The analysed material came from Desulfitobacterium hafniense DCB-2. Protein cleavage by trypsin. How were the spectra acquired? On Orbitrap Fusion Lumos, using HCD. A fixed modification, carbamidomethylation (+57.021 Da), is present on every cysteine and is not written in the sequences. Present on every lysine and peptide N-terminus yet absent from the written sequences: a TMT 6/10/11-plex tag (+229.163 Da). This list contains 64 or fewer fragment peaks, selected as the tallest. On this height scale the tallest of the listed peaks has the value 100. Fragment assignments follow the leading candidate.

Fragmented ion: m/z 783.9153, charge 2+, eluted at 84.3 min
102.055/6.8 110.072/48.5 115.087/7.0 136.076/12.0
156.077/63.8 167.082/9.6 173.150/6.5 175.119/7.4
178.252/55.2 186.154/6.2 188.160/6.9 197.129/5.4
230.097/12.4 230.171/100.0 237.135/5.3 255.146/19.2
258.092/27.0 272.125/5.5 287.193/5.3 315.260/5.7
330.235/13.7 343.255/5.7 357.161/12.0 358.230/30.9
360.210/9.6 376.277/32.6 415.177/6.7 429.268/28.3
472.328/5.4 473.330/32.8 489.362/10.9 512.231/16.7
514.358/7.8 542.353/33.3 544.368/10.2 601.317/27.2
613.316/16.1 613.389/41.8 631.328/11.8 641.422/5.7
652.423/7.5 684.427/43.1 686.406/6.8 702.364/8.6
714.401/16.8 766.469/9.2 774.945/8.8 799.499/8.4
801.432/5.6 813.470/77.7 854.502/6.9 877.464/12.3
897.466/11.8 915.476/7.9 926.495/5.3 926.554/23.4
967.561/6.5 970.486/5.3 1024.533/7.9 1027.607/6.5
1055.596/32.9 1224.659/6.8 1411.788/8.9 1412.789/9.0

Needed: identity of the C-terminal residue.
H, histidine.

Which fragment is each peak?
156.077 [y1], 255.146 [y2], 415.177 [y3], 512.231 [y4], 358.230 [b1], 429.268 [b2], 542.353 [b3], 613.389 [b4], 684.427 [b5], 813.470 [b6], 926.554 [b7], 1055.596 [b8], 237.135 [y2-H2O], 330.235 [a1], 514.358 [a3], 1027.607 [a8], 230.097 [int. PC-CO], 258.092 [int. PC], 272.125 [int. AAE], 357.161 [int. PCV], 102.055 [Imm-E], 110.072 [Imm-H], 230.171 [cleaved tag]

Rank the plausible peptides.
QALAAELEPCVH (99%)

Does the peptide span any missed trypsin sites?
Zero.

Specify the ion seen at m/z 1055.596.
m/z 1055.596 is identified as b8, representing the first 8 residues (QALAAELE), charge 1+.

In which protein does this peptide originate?
Peptidase M42 family protein (Dhaf_2767, B8FX72), residues 21 to 32.